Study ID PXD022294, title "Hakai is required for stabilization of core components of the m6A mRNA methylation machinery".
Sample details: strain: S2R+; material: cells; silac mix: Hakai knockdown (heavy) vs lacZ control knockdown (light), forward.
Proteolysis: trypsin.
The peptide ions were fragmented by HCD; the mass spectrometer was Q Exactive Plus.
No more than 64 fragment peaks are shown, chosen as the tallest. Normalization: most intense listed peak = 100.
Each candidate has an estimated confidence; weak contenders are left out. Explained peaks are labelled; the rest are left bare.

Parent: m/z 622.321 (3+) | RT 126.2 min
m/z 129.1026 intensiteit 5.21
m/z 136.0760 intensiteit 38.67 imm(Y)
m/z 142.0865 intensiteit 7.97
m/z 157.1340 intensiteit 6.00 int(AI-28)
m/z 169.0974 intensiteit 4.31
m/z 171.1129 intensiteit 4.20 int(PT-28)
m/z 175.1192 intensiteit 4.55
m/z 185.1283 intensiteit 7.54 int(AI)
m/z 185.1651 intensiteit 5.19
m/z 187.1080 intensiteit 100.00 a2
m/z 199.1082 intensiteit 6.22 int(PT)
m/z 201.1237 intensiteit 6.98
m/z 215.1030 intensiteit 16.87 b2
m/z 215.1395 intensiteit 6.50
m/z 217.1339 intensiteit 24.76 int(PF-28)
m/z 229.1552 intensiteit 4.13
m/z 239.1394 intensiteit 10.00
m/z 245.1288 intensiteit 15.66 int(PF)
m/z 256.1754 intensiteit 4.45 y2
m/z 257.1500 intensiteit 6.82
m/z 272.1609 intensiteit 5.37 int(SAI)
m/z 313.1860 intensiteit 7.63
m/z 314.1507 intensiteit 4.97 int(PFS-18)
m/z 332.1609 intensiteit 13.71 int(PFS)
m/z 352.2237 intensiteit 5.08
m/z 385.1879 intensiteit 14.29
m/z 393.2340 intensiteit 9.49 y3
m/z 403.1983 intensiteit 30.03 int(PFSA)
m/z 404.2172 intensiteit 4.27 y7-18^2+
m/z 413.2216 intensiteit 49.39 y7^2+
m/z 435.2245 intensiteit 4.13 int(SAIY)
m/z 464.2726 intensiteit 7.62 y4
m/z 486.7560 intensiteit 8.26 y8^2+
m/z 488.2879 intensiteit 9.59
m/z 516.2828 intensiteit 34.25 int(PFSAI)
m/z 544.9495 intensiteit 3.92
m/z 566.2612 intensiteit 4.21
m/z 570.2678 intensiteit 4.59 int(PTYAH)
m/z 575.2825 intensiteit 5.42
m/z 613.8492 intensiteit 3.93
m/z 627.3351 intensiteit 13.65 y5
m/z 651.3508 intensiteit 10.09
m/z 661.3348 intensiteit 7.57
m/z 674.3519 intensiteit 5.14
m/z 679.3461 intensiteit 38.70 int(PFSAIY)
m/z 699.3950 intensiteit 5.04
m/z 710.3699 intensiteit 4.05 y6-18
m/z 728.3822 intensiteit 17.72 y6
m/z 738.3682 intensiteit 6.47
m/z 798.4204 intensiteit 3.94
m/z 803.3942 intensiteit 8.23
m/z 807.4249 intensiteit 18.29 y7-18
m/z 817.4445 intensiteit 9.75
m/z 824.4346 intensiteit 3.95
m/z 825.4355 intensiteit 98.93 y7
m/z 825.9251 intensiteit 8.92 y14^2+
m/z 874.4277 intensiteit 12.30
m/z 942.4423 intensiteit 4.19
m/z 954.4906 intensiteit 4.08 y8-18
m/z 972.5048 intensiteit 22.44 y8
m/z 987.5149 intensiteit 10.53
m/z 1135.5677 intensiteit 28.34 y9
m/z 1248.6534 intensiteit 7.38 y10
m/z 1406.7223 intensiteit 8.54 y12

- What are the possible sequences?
  DVPFSAIYFPTYAHTK(+8) (prob. 0.99)

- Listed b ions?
  b2.